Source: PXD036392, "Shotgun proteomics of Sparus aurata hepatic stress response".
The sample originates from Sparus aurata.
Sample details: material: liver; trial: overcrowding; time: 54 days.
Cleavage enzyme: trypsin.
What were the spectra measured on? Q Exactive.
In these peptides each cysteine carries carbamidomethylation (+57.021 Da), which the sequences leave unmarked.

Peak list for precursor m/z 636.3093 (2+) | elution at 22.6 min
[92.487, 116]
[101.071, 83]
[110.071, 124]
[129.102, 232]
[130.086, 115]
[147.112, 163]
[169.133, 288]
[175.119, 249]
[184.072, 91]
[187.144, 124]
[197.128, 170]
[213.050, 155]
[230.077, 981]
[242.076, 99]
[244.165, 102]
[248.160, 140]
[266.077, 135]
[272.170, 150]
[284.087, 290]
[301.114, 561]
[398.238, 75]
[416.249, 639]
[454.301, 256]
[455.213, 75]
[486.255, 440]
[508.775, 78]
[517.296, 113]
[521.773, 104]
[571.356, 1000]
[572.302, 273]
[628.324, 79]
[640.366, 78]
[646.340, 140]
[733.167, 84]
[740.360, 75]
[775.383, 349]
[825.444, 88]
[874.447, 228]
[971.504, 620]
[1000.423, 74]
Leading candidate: NDAPVEETPATK
ID confidence: 99%
Theoretical neutral mass: 1270.6041 Da; Precursor error: -0.0 ppm; Share of listed intensity explained: 64%; Bond coverage: 9 of 11; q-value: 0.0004; Residues whose order the peaks leave open: N1-D2, P9-A10
Fragment matches: y1 (147.112) | y2 (248.160) | y4 (416.249) | y5 (517.296) | y6 (646.340) | y7 (775.383) | y8 (874.447) | y9 (971.504) | y9 2+ (486.255) | y10 2+ (521.773) | b2 (230.077) | b3 (301.114) | y1-H2O (129.102) | y1-NH3 (130.086) | y4-H2O (398.238) | y6-H2O (628.324) | b2-NH3 (213.050) | b3-NH3 (284.087) | int. PV-CO (169.133) | int. PV (197.128) | int. PVEE (455.213)